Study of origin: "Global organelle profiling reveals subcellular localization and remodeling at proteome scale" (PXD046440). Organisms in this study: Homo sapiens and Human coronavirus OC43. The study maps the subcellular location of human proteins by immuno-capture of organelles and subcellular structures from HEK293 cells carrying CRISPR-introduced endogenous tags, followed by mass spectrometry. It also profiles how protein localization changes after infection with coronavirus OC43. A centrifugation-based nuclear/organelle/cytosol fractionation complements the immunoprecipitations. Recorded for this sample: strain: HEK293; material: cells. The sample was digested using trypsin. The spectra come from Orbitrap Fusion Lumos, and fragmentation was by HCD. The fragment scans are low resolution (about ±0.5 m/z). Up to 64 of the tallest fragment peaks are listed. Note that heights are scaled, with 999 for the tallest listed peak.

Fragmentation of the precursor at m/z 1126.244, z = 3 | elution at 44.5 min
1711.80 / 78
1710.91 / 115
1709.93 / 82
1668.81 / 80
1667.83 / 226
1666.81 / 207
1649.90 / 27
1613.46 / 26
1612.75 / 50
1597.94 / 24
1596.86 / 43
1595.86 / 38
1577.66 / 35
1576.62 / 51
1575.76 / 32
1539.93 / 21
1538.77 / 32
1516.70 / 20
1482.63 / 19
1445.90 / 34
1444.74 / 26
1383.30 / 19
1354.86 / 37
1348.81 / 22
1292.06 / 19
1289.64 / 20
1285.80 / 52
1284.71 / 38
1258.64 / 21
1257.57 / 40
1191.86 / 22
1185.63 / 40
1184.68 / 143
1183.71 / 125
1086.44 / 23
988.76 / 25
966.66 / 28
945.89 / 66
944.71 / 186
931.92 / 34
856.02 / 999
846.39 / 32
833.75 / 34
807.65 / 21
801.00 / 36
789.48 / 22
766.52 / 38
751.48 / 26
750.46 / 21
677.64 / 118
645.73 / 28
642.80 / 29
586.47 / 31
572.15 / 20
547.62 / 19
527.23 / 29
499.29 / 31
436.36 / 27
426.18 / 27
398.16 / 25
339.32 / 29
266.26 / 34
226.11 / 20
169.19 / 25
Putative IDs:
#1 GAPSPGVLGPHASEPQLAPPAC(+57.02)TPAAPAVPGPPGPR selected as M+1 - long shot
#2 GAPSPGVLGPHASEPQ(+0.98)LAPPAC(+57.02)TPAAPAVPGPPGPR - long shot
Precursor neutral mass: 3375.710 Da (M+1 peak)
Identified fragments (best match): 426.18 [y4], 339.32 [y7^2 +PGP], 944.71 [y10 +PAV], 1183.71 [y13 +PAA], 1284.71 [y14 +T], 1444.74 [y15 +C(+57.02)], 1612.75 [y17 +PA], 1709.93 [y18 +P], 1575.76 [y33^2], 226.11 [b3 +GAP], 1257.57 [b14], 1354.86 [b15 +P], 1482.63 [b16 +Q], 1666.81 [b18 +LA], 966.66 [b21^2 +PPA], 1649.90 [b18-NH3], 677.64 [y7 or b15^2], 945.89 [y10+i], 1258.64 [b14+i], 1667.83 [b18+i]